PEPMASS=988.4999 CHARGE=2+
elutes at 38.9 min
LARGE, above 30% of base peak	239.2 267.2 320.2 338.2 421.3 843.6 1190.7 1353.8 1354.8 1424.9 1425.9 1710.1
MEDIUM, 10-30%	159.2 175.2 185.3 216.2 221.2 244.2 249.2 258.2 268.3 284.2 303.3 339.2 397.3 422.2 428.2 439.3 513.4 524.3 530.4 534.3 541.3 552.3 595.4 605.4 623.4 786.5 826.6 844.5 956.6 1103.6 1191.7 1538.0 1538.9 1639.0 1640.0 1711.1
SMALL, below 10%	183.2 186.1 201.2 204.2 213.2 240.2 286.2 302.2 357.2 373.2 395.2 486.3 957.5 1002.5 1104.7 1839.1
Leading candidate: HEATLAYSFIPSENLAGR
Chance of being right: 99%
Mods: none; Molecular formula: C88H134N24O28; Calculated mass: 1974.9799 Da; Precursor error: +2.7 ppm; Bond coverage: 13 of 17; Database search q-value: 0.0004; Organism: Apis mellifera; Observed mass: 1974.985 Da
Ion assignments:
y1+	175.2
a2+	239.2
b2-H2O+	249.2
b2+	267.2
y3-NH3+	286.2
y3+	303.3
b3-H2O+	320.2
b3+	338.2
b4-H2O+	421.3
b4-H2O+ isotope	422.2
b4+	439.3
y5-NH3+	513.4
a5+	524.3
y5+	530.4
b5-H2O+	534.3
b5+	552.3
a6+	595.4
b6-H2O+	605.4
b6+	623.4
b7+	786.5
y8-NH3+	826.6
y8+	843.6
y8+ isotope	844.5
y9+	956.6
y9+ isotope	957.5
b9-H2O+	1002.5
y10+	1103.6
y10+ isotope	1104.7
y11+	1190.7
y11+ isotope	1191.7
y12+	1353.8
y12+ isotope	1354.8
y13+	1424.9
y13+ isotope	1425.9
y14+	1538.0
y14+ isotope	1538.9
y15+	1639.0
y15+ isotope	1640.0
y16+	1710.1
y16+ isotope	1711.1
y17+	1839.1

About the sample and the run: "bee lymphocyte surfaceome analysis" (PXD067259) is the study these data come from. The sample was prepared from Apis mellifera. Recorded for this sample: material: hemocytes; extract: cell-surface tryptic shaving peptides. Enzyme used for proteolysis: trypsin. Recorded with HCD fragmentation (instrument: Orbitrap Exploris 240). Fragment m/z values are accurate only to about 0.5.